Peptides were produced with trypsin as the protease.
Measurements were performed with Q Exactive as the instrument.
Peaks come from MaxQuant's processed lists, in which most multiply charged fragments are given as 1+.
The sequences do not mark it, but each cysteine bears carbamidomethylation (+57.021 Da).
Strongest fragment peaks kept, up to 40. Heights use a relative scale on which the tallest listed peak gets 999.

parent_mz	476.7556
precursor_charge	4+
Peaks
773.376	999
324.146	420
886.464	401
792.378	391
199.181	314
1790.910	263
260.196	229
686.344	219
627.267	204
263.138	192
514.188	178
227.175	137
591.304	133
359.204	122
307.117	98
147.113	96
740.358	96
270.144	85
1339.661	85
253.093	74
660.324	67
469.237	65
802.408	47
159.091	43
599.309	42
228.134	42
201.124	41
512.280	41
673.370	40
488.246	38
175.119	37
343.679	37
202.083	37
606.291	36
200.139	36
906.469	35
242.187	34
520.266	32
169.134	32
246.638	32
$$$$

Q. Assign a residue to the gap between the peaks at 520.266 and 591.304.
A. With a residue mass of 71.037, alanine (A) matches the gap of 71.038.

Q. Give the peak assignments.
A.
y1 147.113
y2 260.196
y4 512.280
y5 599.309
y6 686.344
y6++ 343.679
y7 773.376
y8 886.464
b2 324.146
b4 520.266
b5 591.304
b7 792.378
y2-H2O 242.187
b6-H2O 660.324
IL-CO internal 199.181
NI-CO internal 200.139
LS internal 201.124
SN internal 202.083
IL internal 227.175
NI internal 228.134
HD internal 253.093
PVASN internal 469.237
immonium W 159.091

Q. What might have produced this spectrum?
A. WHPVASNILLSSSHDLK 99%

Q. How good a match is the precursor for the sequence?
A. With a calculated m/z of 476.7561, the error comes to -1.0 ppm.

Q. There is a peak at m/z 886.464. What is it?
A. m/z 886.464 is assigned as y8, that is, the last 8 residues (LSSSHDLK), charge 1+.

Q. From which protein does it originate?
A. Coronin (NEMVEDRAFT_v1g12130, A7SAI2), residues 137 to 153.